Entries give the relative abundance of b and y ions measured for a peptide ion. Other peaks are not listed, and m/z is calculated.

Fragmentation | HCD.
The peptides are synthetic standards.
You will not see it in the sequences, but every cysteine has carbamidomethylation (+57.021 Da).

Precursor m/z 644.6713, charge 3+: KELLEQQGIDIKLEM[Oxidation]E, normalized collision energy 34
- 148.060 | 86 = y1
- 258.145 | 27 = b2
- 295.096 | 53 = y2
- 307.181 | 5 = b5 2+
- 371.229 | 73 = b3
- 424.138 | 8 = y3
- 435.240 | 8 = b7 2+
- 463.751 | 27 = b8 2+
- 484.313 | 83 = b4
- 537.222 | 20 = y4
- 577.806 | 3 = b10 2+
- 613.356 | 75 = b5
- 660.329 | 3 = y11 2+
- 665.317 | 68 = y5
- 741.414 | 44 = b6
- 754.938 | 3 = b13 2+
- 778.401 | 42 = y6
- 819.459 | 7 = b14 2+
- 837.935 | 14 = y14 2+
- 869.473 | 19 = b7
- 892.977 | 5 = b15 2+
- 893.428 | 100 = y7
- 902.456 | 14 = y15 2+
- 926.494 | 59 = b8
- 1006.513 | 12 = y8
- 1039.578 | 8 = b9
- 1063.534 | 29 = y9
- 1154.605 | 17 = b10
- 1191.593 | 3 = y10
- 1267.689 | 5 = b11

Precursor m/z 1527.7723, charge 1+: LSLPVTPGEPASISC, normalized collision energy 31
- 179.048 | 2 = y1
- 201.123 | 3 = b2
- 266.081 | 6 = y2
- 411.260 | 6 = b4
- 611.376 | 4 = b6
- 634.286 | 90 = y6
- 894.493 | 6 = b9
- 917.403 | 100 = y9
- 1018.451 | 25 = y10
- 1214.572 | 13 = y12

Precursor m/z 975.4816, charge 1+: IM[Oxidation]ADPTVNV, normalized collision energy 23
- 261.127 | 3 = b2
- 331.198 | 1 = y3
- 332.164 | 1 = b3
- 447.191 | 15 = b4
- 529.298 | 72 = y5
- 544.244 | 2 = b5
- 644.325 | 9 = y6
- 645.291 | 16 = b6
- 715.362 | 7 = y7
- 744.360 | 100 = b7
- 858.403 | 23 = b8
- 862.398 | 1 = y8

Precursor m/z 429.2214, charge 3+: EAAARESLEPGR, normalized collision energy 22
- 165.100 | 21 = y3 2+
- 175.119 | 4 = y1
- 201.087 | 3 = b2
- 232.140 | 4 = y2
- 286.164 | 2 = y5 2+
- 329.193 | 100 = y3
- 458.236 | 29 = y4
- 472.251 | 8 = y8 2+
- 499.262 | 1 = b5
- 507.770 | 14 = y9 2+
- 543.289 | 38 = y10 2+
- 571.320 | 9 = y5
- 578.807 | 7 = y11 2+
- 658.352 | 2 = y6

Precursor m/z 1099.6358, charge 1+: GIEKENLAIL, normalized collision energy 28
- 171.113 | 2 = b2
- 300.155 | 5 = b3
- 428.250 | 5 = b4
- 557.293 | 27 = b5
- 671.336 | 22 = b6
- 784.420 | 53 = b7
- 800.488 | 11 = y7
- 855.457 | 73 = b8
- 929.530 | 5 = y8
- 968.541 | 100 = b9

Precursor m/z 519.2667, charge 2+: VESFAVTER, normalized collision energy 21
- 175.119 | 2 = y1
- 229.118 | 65 = b2
- 304.162 | 3 = y2
- 316.150 | 13 = b3
- 405.209 | 24 = y3
- 463.219 | 3 = b4
- 469.733 | 3 = y8 2+
- 504.278 | 19 = y4
- 534.256 | 5 = b5
- 575.315 | 29 = y5
- 633.324 | 3 = b6
- 722.383 | 16 = y6
- 809.415 | 100 = y7
- 938.458 | 9 = y8

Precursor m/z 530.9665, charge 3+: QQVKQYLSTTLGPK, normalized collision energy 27
- 244.166 | 4 = y2
- 257.124 | 4 = b2
- 301.187 | 8 = y3
- 352.203 | 3 = y7 2+
- 356.193 | 2 = b3
- 388.208 | 2 = b6 2+
- 408.745 | 2 = y8 2+
- 414.271 | 4 = y4
- 444.751 | 2 = b7 2+
- 484.288 | 2 = b4
- 515.319 | 10 = y5
- 612.346 | 1 = b5
- 616.366 | 21 = y6
- 618.353 | 7 = y11 2+
- 667.888 | 9 = y12 2+
- 703.398 | 100 = y7
- 731.917 | 2 = y13 2+
- 775.410 | 5 = b6
- 816.483 | 19 = y8
- 979.546 | 6 = y9
- 1107.604 | 2 = y10

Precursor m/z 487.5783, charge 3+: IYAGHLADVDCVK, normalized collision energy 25
- 136.075 | 13 = immonium Y
- 147.113 | 2 = y1
- 277.155 | 10 = b2
- 328.182 | 1 = b6 2+
- 406.212 | 3 = y3
- 521.239 | 3 = y4
- 528.761 | 13 = y9 2+
- 542.272 | 6 = b5
- 557.271 | 12 = y10 2+
- 592.790 | 94 = y11 2+
- 620.307 | 4 = y5
- 674.322 | 100 = y12 2+
- 735.334 | 7 = y6
- 806.371 | 15 = y7
- 919.455 | 8 = y8

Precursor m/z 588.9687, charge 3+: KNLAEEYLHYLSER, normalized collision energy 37
- 175.119 | 26 = y1
- 243.145 | 5 = b2
- 304.162 | 3 = y2
- 356.229 | 2 = b3
- 391.194 | 19 = y3
- 402.704 | 30 = y6 2+
- 427.266 | 2 = b4
- 459.246 | 3 = y7 2+
- 504.278 | 41 = y4
- 540.777 | 8 = y8 2+
- 549.783 | 2 = b9 2+
- 556.309 | 2 = b5
- 605.299 | 6 = y9 2+
- 667.341 | 100 = y5
- 669.820 | 10 = y10 2+
- 685.352 | 9 = b6
- 705.338 | 16 = y11 2+
- 761.880 | 6 = y12 2+
- 804.400 | 80 = y6
- 818.902 | 2 = y13 2+
- 848.415 | 10 = b7
- 917.484 | 30 = y7
- 961.499 | 10 = b8
- 1080.547 | 20 = y8
- 1209.590 | 13 = y9
- 1338.632 | 12 = y10
- 1409.670 | 10 = y11

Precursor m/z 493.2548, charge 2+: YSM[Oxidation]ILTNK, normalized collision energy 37
- 147.113 | 32 = y1
- 251.103 | 22 = b2
- 261.156 | 62 = y2
- 362.203 | 100 = y3
- 398.138 | 24 = b3
- 475.287 | 68 = y4
- 511.222 | 6 = b4
- 588.372 | 47 = y5
- 735.407 | 16 = y6
- 822.439 | 27 = y7